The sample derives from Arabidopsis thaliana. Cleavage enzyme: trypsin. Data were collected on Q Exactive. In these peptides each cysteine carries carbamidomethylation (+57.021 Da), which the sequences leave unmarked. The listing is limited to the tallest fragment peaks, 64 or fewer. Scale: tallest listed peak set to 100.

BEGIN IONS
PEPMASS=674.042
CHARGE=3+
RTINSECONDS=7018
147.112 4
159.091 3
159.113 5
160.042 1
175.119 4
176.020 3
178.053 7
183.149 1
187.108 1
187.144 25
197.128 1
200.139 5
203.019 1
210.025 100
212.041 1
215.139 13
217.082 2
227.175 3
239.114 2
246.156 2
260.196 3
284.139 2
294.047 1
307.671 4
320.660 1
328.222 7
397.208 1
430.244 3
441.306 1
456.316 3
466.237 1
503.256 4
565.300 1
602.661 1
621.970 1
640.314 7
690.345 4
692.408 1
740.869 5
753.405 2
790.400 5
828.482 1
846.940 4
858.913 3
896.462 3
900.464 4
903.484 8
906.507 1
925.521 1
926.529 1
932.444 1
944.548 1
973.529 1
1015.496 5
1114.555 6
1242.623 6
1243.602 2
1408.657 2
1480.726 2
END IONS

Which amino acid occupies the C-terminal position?
Arginine, symbol R.

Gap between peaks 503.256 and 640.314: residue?
Between the peaks lies a gap of 137.058, matching histidine (H), for which the residue mass is 137.059.

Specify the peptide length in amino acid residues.
The peptide has 17 residues.

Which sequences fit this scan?
  TILLVTHQVDFLHNVDR: 90%

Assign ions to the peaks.
m/z 175.119: y_1
m/z 503.256: y_4
m/z 640.314: y_5
m/z 320.660: y_5^2
m/z 753.405: y_6
m/z 900.464: y_7
m/z 1015.496: y_8
m/z 1114.555: y_9
m/z 1242.623: y_10
m/z 690.345: y_11^2
m/z 1480.726: y_12
m/z 740.869: y_12^2
m/z 790.400: y_13^2
m/z 846.940: y_14^2
m/z 903.484: y_15^2
m/z 602.661: y_15^3
m/z 215.139: b_2
m/z 328.222: b_3
m/z 441.306: b_4
m/z 197.128: b_2-H2O
m/z 187.144: a_2
m/z 466.237: int. VTHQ